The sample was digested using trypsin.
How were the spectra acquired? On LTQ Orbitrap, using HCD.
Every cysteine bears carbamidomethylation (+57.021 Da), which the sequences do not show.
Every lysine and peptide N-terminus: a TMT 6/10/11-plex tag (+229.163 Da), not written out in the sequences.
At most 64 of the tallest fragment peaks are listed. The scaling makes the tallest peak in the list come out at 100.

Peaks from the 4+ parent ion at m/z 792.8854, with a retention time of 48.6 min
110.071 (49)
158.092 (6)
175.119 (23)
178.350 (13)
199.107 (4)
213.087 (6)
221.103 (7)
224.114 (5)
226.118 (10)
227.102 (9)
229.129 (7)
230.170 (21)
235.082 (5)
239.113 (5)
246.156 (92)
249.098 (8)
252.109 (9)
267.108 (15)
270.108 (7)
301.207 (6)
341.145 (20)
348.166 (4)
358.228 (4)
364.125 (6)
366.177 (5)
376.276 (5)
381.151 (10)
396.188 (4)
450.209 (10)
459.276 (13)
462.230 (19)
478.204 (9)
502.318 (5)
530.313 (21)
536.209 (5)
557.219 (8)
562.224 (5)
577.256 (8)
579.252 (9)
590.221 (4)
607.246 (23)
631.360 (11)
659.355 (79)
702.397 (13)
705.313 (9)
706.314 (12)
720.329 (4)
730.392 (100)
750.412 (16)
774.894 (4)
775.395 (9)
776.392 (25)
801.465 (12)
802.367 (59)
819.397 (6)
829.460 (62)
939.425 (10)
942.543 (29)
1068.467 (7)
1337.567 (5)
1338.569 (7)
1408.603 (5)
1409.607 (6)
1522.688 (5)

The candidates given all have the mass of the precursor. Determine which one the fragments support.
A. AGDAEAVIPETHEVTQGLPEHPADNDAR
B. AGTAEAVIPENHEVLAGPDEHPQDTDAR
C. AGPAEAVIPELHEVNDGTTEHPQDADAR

Which one? B, AGTAEAVIPENHEVLAGPDEHPQDTDAR.

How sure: very high
Fragment matches:
175.12,y(1) +R
246.16,y(2) +A
462.23,y(4) +TD
577.26,y(5) +D
705.31,y(6) +Q
802.37,y(7) +P
939.43,y(8) +H
1068.47,y(9) +E
1337.57,y(12) +GPD
1408.60,y(13) +A
301.21,b(1) +A
358.23,b(2) +G
459.28,b(3) +T
530.31,b(4) +A
659.36,b(5) +E
730.39,b(6) +A
829.46,b(7) +V
942.54,b(8) +I
774.89,b(13)++
158.09,y(1)-NH3
229.13,y(2)-NH3
502.32,a(4)
631.36,a(5)
702.40,a(6)
801.47,a(7)
199.11,int PE-CO
213.09,int PD
224.11,int NH-CO
226.12,int PQ
227.10,int PE
239.11,int HE-CO
249.10,int HE-H2O
252.11,int NH
267.11,int HE
270.11,int GPD
341.15,int PEN
348.17,int HEV-H2O
366.18,int HEV
381.15,int ENH
478.20,int PENH
557.22,int PQDTD
607.25,int PENHE
706.31,int PENHEV
110.07,imm(H)
230.17,whole tag
1338.57,y(12) isotope
1409.61,y(13) isotope